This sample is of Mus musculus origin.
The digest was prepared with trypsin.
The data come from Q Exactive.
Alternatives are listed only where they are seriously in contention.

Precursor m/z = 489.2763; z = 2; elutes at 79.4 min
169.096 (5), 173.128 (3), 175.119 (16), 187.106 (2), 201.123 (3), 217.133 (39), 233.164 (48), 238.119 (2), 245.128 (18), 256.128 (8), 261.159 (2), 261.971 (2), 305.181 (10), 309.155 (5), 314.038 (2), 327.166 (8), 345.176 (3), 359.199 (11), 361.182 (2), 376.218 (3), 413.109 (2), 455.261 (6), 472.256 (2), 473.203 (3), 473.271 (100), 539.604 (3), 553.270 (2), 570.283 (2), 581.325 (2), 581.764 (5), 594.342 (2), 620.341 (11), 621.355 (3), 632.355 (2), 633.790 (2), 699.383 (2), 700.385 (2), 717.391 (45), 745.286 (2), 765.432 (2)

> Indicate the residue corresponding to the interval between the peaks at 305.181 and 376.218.
The spacing of 71.037 matches alanine (A), whose residue mass is 71.037.

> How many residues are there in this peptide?
Length: 9 residues.

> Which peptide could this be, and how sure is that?
- FIPFPASAK - 99%

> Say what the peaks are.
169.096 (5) [internal PA], 173.128 (3) [unknown], 175.119 (16) [unknown], 187.106 (2) [unknown], 201.123 (3) [y2-NH3], 217.133 (39) [internal PF-CO], 233.164 (48) [a2], 238.119 (2) [internal PAS-H2O], 245.128 (18) [internal PF], 256.128 (8) [internal PAS], 261.159 (2) [b2], 261.971 (2) [unknown], 305.181 (10) [y3], 309.155 (5) [unknown], 314.038 (2) [unknown], 327.166 (8) [internal PASA], 345.176 (3) [unknown], 359.199 (11) [y7^2+], 361.182 (2) [unknown], 376.218 (3) [y4], 413.109 (2) [unknown], 455.261 (6) [y5-H2O], 472.256 (2) [unknown], 473.203 (3) [unknown], 473.271 (100) [y5], 539.604 (3) [unknown], 553.270 (2) [unknown], 570.283 (2) [unknown], 581.325 (2) [unknown], 581.764 (5) [unknown], 594.342 (2) [unknown], 620.341 (11) [y6], 621.355 (3) [unknown], 632.355 (2) [unknown], 633.790 (2) [unknown], 699.383 (2) [y7-H2O], 700.385 (2) [unknown], 717.391 (45) [y7], 745.286 (2) [unknown], 765.432 (2) [unknown]

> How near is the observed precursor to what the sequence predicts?
A theoretical m/z of 489.2764 puts the error at -0.2 ppm.